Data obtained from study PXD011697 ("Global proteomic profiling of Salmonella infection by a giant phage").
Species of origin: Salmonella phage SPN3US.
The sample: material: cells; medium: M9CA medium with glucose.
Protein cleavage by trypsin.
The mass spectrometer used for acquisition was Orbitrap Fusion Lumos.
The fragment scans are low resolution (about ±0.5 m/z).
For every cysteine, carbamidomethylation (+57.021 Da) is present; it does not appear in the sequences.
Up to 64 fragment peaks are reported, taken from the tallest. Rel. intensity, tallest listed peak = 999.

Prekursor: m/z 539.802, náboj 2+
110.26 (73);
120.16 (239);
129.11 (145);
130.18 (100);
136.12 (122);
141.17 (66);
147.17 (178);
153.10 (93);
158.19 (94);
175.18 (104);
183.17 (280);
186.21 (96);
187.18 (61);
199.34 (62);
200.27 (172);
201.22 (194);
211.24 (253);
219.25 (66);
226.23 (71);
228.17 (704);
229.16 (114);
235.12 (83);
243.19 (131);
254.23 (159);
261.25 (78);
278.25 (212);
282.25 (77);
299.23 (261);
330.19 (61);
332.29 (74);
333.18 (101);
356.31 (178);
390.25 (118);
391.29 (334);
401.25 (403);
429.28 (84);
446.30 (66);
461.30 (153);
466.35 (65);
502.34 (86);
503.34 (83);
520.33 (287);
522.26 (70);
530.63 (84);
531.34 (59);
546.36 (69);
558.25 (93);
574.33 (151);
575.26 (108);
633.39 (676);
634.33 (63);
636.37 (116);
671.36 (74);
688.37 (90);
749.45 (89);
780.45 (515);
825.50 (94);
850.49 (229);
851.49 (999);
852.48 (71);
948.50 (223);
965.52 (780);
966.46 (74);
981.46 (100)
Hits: {"INAFLELMK": "99%"}
Modified residues: none
Formula: C50H83N11O13S
Monoisotopic mass: 1077.5893 Da
Share of listed intensity explained: 59%
Bonds covered: 8 of 8
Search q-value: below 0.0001
Observed mass: 1077.589 Da
Order not shown by the fragments: none
Labelled peaks:
m/z 120.16: F immonium
m/z 129.11: y1-H2O
m/z 147.17: y1
m/z 200.27: a2
m/z 211.24: b2-NH3
m/z 228.17: b2
m/z 278.25: y2
m/z 282.25: b3-NH3
m/z 299.23: b3
m/z 391.29: y3
m/z 429.28: b4-NH3
m/z 446.30: b4
m/z 502.34: y4-H2O
m/z 520.33: y4
m/z 633.39: y5
m/z 634.33: y5 M+1
m/z 671.36: b6-NH3
m/z 688.37: b6
m/z 780.45: y6
m/z 851.49: y7
m/z 852.48: y7 M+1
m/z 948.50: y8-NH3
m/z 965.52: y8
m/z 966.46: y8 M+1